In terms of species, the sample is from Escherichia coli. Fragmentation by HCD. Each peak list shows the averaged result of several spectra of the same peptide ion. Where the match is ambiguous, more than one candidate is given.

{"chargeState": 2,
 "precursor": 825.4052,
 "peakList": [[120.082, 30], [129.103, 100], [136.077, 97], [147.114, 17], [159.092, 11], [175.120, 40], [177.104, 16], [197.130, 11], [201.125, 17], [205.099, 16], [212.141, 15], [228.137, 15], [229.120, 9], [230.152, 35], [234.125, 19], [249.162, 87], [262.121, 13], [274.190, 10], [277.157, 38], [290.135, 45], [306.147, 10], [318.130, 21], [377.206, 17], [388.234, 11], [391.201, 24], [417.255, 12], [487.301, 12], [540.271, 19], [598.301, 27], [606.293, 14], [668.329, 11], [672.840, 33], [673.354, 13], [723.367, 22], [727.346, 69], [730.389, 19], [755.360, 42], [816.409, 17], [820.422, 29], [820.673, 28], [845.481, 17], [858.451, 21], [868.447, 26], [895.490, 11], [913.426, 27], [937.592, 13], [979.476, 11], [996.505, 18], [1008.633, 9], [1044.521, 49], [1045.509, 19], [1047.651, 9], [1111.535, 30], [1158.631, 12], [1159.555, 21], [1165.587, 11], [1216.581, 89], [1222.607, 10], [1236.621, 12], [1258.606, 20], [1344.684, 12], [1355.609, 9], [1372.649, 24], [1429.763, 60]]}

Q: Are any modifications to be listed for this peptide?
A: Modifications to report: none.

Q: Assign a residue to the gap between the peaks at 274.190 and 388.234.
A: Here the gap is 114.044, a match for asparagine (N) with its residue mass of 114.043.

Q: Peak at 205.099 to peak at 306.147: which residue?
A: The residue matching the gap of 101.048 is threonine (T), residue mass 101.048.

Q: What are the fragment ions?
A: y1+ = 175.120; y2+ = 274.190; y3+ = 388.234; y4+ = 487.301; y6+ = 730.389; y7+ = 858.451; y8+ = 1044.521; y9+ = 1159.555; y10+ = 1216.581; y11+ = 1344.684; y11++ = 672.840; y12++ = 723.367; b2+ = 205.099; b3+ = 306.147; b6+ = 606.293; a2+ = 177.104; precursor-H2O++ = 816.409; Imm-F = 120.082; Imm-W = 159.092; y8+ iso1 = 1045.509

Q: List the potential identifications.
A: GFTKGDWQNEVNVR 99%

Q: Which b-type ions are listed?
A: b2, b3 and b6.

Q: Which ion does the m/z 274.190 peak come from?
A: m/z 274.190 corresponds to y2+, i.e. the last 2 residues (VR), charge 1+.

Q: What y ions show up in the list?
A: y1, y2, y3, y4, y6, y7, y8, y9, y10, y11 and y12.

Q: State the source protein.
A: Formate acetyltransferase 1 (pflB, P09373), residues 14 to 27.